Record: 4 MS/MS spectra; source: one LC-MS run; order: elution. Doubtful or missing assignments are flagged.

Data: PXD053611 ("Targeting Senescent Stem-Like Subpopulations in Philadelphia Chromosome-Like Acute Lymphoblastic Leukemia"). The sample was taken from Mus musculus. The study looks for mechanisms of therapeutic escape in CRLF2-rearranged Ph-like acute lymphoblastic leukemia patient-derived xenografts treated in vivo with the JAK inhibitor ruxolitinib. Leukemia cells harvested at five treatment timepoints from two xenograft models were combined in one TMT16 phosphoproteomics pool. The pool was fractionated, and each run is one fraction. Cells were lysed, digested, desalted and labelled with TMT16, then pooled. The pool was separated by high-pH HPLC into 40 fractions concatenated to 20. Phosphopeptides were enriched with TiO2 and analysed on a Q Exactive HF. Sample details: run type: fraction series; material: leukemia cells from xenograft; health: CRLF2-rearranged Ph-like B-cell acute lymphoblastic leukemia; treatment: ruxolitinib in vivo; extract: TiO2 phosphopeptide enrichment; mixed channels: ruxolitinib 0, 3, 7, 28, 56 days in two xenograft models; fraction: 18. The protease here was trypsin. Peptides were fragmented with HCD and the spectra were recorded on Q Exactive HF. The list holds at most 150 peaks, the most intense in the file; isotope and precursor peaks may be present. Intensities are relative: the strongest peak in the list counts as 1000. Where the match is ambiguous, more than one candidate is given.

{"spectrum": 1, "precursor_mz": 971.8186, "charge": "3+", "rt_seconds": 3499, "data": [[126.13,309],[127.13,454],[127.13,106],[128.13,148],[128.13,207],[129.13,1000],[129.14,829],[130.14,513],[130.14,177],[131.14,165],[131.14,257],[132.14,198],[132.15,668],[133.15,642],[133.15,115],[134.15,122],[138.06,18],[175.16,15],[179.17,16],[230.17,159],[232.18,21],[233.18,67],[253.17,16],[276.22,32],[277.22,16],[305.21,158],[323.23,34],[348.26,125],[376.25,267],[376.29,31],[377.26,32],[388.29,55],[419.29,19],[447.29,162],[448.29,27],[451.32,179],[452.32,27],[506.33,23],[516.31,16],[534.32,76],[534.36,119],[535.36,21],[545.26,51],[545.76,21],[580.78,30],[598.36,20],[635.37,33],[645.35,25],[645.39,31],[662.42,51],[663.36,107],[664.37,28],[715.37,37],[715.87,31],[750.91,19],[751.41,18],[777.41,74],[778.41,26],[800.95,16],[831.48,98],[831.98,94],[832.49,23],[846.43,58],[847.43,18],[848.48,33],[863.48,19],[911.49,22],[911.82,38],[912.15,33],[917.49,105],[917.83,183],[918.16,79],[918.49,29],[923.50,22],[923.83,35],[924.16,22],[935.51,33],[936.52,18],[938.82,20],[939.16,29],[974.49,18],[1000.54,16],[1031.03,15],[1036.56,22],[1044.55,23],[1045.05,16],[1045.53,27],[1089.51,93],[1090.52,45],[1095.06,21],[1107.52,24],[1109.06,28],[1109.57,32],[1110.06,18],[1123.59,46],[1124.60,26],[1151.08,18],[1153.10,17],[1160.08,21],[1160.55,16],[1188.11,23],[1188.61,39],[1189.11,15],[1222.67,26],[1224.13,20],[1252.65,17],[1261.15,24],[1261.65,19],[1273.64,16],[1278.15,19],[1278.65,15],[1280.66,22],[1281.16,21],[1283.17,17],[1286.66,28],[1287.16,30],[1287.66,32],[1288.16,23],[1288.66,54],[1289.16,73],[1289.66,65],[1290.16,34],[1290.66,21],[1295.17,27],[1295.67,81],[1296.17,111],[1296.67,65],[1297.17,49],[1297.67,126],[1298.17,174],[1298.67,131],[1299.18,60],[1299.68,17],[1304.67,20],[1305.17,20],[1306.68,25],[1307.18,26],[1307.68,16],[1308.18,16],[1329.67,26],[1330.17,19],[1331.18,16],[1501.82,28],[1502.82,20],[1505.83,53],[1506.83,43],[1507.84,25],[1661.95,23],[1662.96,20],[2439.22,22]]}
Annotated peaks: 126.13 reporter ion; 127.13 reporter ion; 127.13 reporter ion; 128.13 reporter ion; 128.13 reporter ion; 129.13 reporter ion; 129.14 reporter ion; 130.14 reporter ion; 130.14 reporter ion; 131.14 reporter ion; 131.14 reporter ion; 132.14 reporter ion; 132.15 reporter ion; 133.15 reporter ion; 133.15 reporter ion; 134.15 reporter ion; 305.21 whole tag; 348.26 a1; 376.25 b1; 377.26 b1 13C; 419.29 a2; 447.29 b2; 448.29 b2 13C; 451.32 y1; 452.32 y1 13C; 506.33 a3; 516.31 b3-H2O; 534.32 b3; 635.37 a4; 645.35 b4-H2O; 663.36 b4; 664.37 b4 13C; 777.41 b5; 778.41 b5 13C; 846.43 b6-H3PO4; 847.43 b6-H3PO4 13C; 974.49 b7-H3PO4; 1089.51 b8-H3PO4; 1090.52 b8-H3PO4 13C; 1160.55 b9-H3PO4
Assignment: (tmtpro)-AASENS(ph)QDAFRVVSTSGEQLK(tmtpro) isolated at M+1 (prob. 70%)

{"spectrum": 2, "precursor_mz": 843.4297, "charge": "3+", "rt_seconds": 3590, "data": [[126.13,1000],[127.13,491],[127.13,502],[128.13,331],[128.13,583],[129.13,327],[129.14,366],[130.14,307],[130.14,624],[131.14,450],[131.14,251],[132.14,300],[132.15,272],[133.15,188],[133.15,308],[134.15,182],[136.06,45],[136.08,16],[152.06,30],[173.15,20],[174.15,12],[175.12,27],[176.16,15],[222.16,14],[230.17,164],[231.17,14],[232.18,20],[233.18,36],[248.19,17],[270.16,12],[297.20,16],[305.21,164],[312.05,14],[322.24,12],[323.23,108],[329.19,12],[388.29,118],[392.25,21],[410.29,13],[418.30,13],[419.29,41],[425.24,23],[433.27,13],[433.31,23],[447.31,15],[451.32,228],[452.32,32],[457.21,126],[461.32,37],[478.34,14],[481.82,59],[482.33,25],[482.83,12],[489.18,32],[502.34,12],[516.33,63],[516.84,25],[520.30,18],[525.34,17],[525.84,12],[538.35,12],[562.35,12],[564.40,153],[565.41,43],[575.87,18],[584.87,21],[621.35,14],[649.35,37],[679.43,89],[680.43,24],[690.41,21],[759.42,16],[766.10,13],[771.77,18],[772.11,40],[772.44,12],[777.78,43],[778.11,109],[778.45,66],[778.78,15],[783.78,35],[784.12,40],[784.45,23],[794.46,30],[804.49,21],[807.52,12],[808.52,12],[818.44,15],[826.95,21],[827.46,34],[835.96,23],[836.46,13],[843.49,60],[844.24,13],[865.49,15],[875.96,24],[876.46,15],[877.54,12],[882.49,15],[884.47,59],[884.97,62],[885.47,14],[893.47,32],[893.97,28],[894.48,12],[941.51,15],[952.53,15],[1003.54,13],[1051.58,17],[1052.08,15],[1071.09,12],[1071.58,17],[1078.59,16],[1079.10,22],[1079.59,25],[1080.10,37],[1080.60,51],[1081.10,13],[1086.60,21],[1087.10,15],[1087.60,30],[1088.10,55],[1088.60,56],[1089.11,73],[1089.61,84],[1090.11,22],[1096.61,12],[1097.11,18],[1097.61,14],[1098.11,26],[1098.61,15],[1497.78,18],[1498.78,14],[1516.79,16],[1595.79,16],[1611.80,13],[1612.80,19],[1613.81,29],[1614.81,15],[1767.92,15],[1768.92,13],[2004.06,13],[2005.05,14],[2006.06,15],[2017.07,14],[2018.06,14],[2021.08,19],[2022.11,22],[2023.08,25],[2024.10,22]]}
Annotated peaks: 126.13 reporter ion; 127.13 reporter ion; 127.13 reporter ion; 128.13 reporter ion; 128.13 reporter ion; 129.13 reporter ion; 129.14 reporter ion; 130.14 reporter ion; 130.14 reporter ion; 131.14 reporter ion; 131.14 reporter ion; 132.14 reporter ion; 132.15 reporter ion; 133.15 reporter ion; 133.15 reporter ion; 134.15 reporter ion; 305.21 whole tag; 447.31 b2++; 451.32 y1; 452.32 y1 13C; 461.32 b1; 481.82 b3-H3PO4++; 482.33 b3-H3PO4++ 13C; 482.83 b3-H3PO4++ 13C2; 525.34 b4-H3PO4++; 525.84 b4-H3PO4++ 13C; 564.40 y2; 565.41 y2 13C; 679.43 y3; 680.43 y3 13C; 794.46 y4; 865.49 y5; 952.53 y6
Assignment: (tmtpro)-RK(tmtpro)S(ph)SFS(ph)NSADDIK(tmtpro) isolated at M+1 (prob. 80%); else (tmtpro)-RK(tmtpro)S(ph)SFSNS(ph)ADDIK(tmtpro) isolated at M+1 (prob. 5%)
Positional isomers that this scan does not fully resolve.
Source protein: Chromobox protein homolog 5 (Cbx5, Q61686)
Location: 90-102

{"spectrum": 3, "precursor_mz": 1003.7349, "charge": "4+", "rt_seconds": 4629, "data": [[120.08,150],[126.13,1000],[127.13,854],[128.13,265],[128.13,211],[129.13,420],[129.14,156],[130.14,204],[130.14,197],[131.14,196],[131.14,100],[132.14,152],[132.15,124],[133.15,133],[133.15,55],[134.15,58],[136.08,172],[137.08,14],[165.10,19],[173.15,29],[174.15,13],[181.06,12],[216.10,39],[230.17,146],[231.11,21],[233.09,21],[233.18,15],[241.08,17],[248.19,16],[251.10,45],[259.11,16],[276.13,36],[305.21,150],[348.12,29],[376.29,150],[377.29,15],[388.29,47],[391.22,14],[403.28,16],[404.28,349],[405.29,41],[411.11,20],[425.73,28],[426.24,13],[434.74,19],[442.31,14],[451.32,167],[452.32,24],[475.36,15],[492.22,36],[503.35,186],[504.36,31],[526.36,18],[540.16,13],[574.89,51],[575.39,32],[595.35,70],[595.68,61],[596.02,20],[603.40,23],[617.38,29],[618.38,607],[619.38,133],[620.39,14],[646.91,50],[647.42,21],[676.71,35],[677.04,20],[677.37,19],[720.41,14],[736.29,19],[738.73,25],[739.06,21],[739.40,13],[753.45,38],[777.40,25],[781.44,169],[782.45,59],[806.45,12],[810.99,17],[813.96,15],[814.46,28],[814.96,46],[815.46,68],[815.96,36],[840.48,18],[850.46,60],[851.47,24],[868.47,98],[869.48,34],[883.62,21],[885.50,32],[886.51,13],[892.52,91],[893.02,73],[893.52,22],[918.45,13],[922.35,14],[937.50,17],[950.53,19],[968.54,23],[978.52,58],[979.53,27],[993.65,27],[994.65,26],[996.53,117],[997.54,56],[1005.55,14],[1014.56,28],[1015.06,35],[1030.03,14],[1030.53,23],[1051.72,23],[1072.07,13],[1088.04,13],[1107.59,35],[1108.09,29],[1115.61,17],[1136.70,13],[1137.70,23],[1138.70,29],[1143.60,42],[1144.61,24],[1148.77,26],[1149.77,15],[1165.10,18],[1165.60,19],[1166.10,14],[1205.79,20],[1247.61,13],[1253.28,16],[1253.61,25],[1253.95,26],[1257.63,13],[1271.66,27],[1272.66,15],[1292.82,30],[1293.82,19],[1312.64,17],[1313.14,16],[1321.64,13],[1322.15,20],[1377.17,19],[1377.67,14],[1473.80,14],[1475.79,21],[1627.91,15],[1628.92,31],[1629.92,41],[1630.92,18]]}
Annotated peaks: 120.08 imm F; 126.13 reporter ion; 127.13 reporter ion; 128.13 reporter ion; 128.13 reporter ion; 129.13 reporter ion; 129.14 reporter ion; 130.14 reporter ion; 130.14 reporter ion; 131.14 reporter ion; 131.14 reporter ion; 132.14 reporter ion; 132.15 reporter ion; 133.15 reporter ion; 133.15 reporter ion; 134.15 reporter ion; 136.08 imm Y; 137.08 imm Y 13C; 216.10 internal SQ; 233.09 internal YS-H2O; 251.10 internal YS; 276.13 internal QF; 305.21 whole tag; 376.29 a1; 377.29 a1 13C; 404.28 b1; 405.29 b1 13C; 442.31 y2++; 451.32 y1; 452.32 y1 13C; 475.36 a2; 492.22 internal DYGR; 503.35 b2; 504.36 b2 13C; 526.36 y4++; 574.89 y5++; 575.39 y5++ 13C; 595.35 y11+++; 595.68 y11+++ 13C; 596.02 y11+++ 13C2; 603.40 y6++; 618.38 b3; 619.38 b3 13C; 620.39 b3 13C2; 646.91 y7++; 647.42 y7++ 13C; 676.71 y13+++; 677.04 y13+++ 13C; 677.37 y13+++ 13C2; 738.73 y15+++; 739.06 y15+++ 13C; 739.40 y15+++ 13C2; 753.45 a4; 781.44 b4; 782.45 b4 13C; 810.99 y10++; 840.48 a5; 850.46 b5-H2O; 851.47 b5-H2O 13C; 868.47 b5; 869.48 b5 13C; 883.62 y2; 892.52 y11++; 893.02 y11++ 13C; 893.52 y11++ 13C2; 968.54 a6; 978.52 b6-H2O; 979.53 b6-H2O 13C; 996.53 b6; 997.54 b6 13C; 1005.55 y13-H2O++; 1014.56 y13++; 1015.06 y13++ 13C; 1051.72 y4; 1072.07 y14++; 1107.59 y15++; 1108.09 y15++ 13C; 1115.61 a7; 1143.60 b7; 1144.61 b7 13C; 1148.77 y5; 1149.77 y5 13C; 1165.10 y16++; 1165.60 y16++ 13C; 1166.10 y16++ 13C2; 1205.79 y6; 1271.66 b8; 1272.66 b8 13C; 1292.82 y7; 1293.82 y7 13C; 1321.64 y19-H3PO4++; 1322.15 y19-H3PO4++ 13C
Assignment: (tmtpro)-VVDYSQFQES(ph)DDADEDYGRDSGPPAK(tmtpro)K(tmtpro) isolated at M+1 (prob. 99%)
Modifications: a TMTpro tag on the N-terminus, phosphorylation on S10, a TMTpro tag on K26 and a TMTpro tag on K27
Calculated monoisotopic mass: 4009.9040 Da
Explained intensity: 86%
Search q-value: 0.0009
Source protein: Nuclear ubiquitous casein and cyclin-dependent kinase substrate 1 (Nucks1, Q80XU3)
Location: 10-36
Residues the ladder does not order: E9-D11, E15-D16, G18-D20, P24-A25

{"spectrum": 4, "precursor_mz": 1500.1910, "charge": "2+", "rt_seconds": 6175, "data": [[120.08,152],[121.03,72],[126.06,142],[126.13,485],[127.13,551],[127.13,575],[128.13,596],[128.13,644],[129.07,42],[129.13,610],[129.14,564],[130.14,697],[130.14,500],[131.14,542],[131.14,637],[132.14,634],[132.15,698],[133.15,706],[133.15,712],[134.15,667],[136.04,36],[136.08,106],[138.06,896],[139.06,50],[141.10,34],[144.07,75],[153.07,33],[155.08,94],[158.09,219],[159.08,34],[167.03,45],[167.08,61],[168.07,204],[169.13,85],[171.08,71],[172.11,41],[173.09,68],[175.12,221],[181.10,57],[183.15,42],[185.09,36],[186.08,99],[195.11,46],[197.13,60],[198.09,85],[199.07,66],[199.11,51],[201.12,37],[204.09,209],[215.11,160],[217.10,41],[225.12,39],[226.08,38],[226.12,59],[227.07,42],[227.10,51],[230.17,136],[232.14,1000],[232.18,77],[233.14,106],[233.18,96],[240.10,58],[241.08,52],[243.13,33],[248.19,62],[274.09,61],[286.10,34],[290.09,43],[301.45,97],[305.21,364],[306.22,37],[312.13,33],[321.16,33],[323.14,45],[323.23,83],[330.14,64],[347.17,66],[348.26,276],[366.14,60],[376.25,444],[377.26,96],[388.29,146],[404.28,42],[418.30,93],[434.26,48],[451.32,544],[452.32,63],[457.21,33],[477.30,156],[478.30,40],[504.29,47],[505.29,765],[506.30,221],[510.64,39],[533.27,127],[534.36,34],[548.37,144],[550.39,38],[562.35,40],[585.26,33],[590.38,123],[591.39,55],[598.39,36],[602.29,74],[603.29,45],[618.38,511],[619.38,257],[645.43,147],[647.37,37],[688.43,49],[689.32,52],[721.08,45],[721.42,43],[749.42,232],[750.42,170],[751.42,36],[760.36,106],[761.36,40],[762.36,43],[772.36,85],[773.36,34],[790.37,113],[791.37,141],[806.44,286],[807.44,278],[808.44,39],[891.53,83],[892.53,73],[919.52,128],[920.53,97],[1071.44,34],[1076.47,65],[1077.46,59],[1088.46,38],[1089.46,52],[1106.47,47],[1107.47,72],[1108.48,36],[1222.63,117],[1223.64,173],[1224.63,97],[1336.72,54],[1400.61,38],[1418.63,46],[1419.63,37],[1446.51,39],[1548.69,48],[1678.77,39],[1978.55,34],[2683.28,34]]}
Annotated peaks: 120.08 imm F; 126.13 reporter ion; 127.13 reporter ion; 127.13 reporter ion; 128.13 reporter ion; 128.13 reporter ion; 129.13 reporter ion; 129.14 reporter ion; 130.14 reporter ion; 130.14 reporter ion; 131.14 reporter ion; 131.14 reporter ion; 132.14 reporter ion; 132.15 reporter ion; 133.15 reporter ion; 133.15 reporter ion; 134.15 reporter ion; 158.09 y1-NH3; 169.13 internal PV-CO; 175.12 y1; 197.13 internal PV; 201.12 internal IS; 215.11 y2-NH3; 225.12 internal EL-H2O; 232.14 y2; 233.14 y2 13C; 243.13 internal EL; 305.21 whole tag; 306.22 whole tag 13C; 330.14 y3-NH3; 347.17 y3; 348.26 a1; 376.25 b1; 377.26 b1 13C; 477.30 a2; 478.30 a2 13C; 505.29 b2; 506.30 b2 13C; 533.27 y5; 590.38 a3; 591.39 a3 13C; 602.29 y6-H3PO4; 603.29 y6-H3PO4 13C; 618.38 b3; 619.38 b3 13C; 689.32 y7-H3PO4; 721.42 a4; 749.42 b4; 750.42 b4 13C; 751.42 b4 13C2; 790.37 y8-H3PO4; 791.37 y8-H3PO4 13C; 806.44 b5; 807.44 b5 13C; 808.44 b5 13C2; 891.53 a6; 892.53 a6 13C; 919.52 b6; 920.53 b6 13C; 1106.47 y11-H3PO4; 1107.47 y11-H3PO4 13C; 1108.48 y11-H3PO4 13C2; 1222.63 b9; 1223.64 b9 13C; 1224.63 b9 13C2
Assignment: (tmtpro)-AELMGISTDIFPVDNSDTSS(ph)SVDGR isolated at M+2 (prob. 90%); else (tmtpro)-AELMGISTDIFPVDNSDTS(ph)SSVDGR isolated at M+2 (prob. 5%)
Positional isomers that this scan does not fully resolve.
Modifications: a TMTpro tag on the N-terminus and phosphorylation on S20
Calculated monoisotopic mass: 2996.3647 Da
Explained intensity: 73%
Source protein: PHD finger protein 14 (Phf14, Q9D4H9)
Location: 576-600
Residues the ladder does not order: S7-D9, I10-S20, S21-V22